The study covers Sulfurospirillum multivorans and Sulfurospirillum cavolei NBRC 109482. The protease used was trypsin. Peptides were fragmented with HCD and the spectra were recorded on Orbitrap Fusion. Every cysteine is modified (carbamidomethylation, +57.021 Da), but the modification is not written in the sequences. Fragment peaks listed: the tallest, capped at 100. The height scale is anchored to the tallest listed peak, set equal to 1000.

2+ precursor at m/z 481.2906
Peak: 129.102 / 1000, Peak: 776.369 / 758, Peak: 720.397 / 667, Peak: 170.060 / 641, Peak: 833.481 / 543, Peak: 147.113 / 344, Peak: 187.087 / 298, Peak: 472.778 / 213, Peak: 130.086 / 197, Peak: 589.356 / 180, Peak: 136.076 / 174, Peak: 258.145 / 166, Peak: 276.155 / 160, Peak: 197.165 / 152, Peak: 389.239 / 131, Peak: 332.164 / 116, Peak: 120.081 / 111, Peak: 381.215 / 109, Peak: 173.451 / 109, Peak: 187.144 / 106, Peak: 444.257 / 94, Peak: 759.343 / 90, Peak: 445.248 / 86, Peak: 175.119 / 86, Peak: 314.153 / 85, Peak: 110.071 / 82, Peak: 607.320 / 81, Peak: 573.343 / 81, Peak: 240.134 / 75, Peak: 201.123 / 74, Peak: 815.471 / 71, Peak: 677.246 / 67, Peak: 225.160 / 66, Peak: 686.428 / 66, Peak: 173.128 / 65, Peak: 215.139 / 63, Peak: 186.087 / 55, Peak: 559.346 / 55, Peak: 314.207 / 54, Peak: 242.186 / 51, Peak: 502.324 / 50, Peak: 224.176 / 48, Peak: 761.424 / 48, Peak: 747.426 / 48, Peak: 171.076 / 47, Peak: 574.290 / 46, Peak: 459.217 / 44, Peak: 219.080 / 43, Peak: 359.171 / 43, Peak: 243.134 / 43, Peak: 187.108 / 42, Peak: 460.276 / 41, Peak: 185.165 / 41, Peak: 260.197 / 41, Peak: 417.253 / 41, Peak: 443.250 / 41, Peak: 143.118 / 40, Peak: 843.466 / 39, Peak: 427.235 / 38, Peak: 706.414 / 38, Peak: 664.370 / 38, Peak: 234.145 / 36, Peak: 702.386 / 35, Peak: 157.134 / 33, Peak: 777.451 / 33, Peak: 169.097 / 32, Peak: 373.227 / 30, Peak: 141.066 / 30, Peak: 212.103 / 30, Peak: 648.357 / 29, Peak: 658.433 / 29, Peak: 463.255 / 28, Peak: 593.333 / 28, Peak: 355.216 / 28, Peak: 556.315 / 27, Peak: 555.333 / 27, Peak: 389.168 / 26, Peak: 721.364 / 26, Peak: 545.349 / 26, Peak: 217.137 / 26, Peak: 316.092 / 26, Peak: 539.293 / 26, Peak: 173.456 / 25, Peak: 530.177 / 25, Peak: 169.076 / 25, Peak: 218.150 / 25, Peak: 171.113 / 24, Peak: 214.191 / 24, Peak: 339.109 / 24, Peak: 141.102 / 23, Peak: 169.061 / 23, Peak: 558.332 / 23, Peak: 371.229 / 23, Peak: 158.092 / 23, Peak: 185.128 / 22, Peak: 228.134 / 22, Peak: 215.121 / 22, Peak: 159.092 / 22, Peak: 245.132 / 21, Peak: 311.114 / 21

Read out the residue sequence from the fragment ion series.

The precursor has m/z 481.2906 and charge 2+, which gives a neutral mass of 960.567 Da.

Series: y; read from: C-terminus; start: water plus a proton (19.018):
y1 147.113: +128.095 = K
y2 276.155: +129.042 = E
y3 389.239: +113.084 = L/I
y4 502.324: +113.085 = L/I
y5 589.356: +87.032 = S
y6 720.397: +131.041 = M
y7 833.481: +113.084 = L/I
MH+ minus the last y ion: 128.09 = K

b series, N-terminal residue first, counted from a proton (1.007):
b2 242.186: +241.179 = a gap (could be K + L/I, in either order)
b3 373.227: +131.041 = M
b5 573.343: +200.116 = a gap (could be L/I + S, or T + V, in either order)
b6 686.428: +113.085 = L/I
b7 815.471: +129.043 = E
Delta mass, final b ion to full peptide (MH+ minus water): 128.09 = K

Result: KLMSLLEK, 960.568 Da (calculated). Note that the steps do not separate L from I.

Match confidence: 0.99
Fragment assignments:
ion	m/z
y1	147.113
y2	276.155
y3	389.239
y4	502.324
y5	589.356
y6	720.397
y7	833.481
b2	242.186
b3	373.227
b5	573.343
b6	686.428
b7	815.471
y1-H2O	129.102
y1-NH3	130.086
y2-H2O	258.145
y3-H2O	371.229
y6-H2O	702.386
b2-H2O	224.176
b2-NH3	225.160
b3-H2O	355.216
b5-H2O	555.333
b5-NH3	556.315
a2	214.191
a5	545.349
a6	658.433
parent-NH3++	472.778
internal-LMS-H2O	314.153
internal-SLL	314.207
internal-LMS	332.164
internal-SLLE	443.250
internal-LMSL	445.248